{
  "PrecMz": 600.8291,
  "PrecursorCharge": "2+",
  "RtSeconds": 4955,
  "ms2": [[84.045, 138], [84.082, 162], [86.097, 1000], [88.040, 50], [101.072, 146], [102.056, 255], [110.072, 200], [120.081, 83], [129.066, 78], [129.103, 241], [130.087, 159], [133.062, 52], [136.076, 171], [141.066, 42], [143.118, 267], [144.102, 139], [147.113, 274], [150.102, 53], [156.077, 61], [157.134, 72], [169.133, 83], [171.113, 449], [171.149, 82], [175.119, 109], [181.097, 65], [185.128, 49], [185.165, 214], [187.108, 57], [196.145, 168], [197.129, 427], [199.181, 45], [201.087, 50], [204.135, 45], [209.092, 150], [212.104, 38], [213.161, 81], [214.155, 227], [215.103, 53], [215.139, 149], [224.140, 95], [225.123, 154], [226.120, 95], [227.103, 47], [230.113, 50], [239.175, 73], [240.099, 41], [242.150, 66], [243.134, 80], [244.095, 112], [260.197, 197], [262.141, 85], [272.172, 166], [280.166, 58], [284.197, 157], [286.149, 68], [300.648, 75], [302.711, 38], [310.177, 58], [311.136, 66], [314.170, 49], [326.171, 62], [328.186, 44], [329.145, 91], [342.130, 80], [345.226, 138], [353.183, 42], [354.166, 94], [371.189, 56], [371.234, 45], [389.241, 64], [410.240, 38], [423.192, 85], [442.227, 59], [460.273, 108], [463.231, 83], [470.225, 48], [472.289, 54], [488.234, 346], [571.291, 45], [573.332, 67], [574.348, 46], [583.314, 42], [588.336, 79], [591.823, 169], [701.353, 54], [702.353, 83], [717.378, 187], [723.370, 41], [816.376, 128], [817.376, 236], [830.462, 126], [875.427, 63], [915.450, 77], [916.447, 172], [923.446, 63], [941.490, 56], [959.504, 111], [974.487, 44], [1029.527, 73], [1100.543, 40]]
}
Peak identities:
147.113: y1
260.197: y2
389.241: y3
460.273: y4
588.336: y5
717.378: y6
830.462: y7
959.504: y8
242.150: b2
371.189: b3
129.103: y1-H2O
130.087: y1-NH3
941.490: y8-H2O
224.140: b2-H2O
225.123: b2-NH3
353.183: b3-H2O
354.166: b3-NH3
723.370: b6-H2O
923.446: b8-H2O
101.072: a1
214.155: a2
591.823: prec-H2O 2+
311.136: int. EQA-H2O
314.170: int. AEL
329.145: int. EQA
442.227: int. IEQA
84.045: Imm-E-H2O
84.082: Imm-K-NH3
86.097: Imm-L/I
102.056: Imm-E
Candidates:
1. QLEIEQAELK: 0.99
Modifications: none
Precursor mass error: +3.2 ppm
Share of listed intensity explained: 40%
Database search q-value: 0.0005
Protein: Myosin-1 (myo-1, P02567)
Protein positions: 1708-1717
Order not shown by the fragments: Q1-L2

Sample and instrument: Organisms in this study: Caenorhabditis elegans and Homo sapiens. Enzyme: trypsin. Fragmentation: HCD; instrument: Q Exactive HF.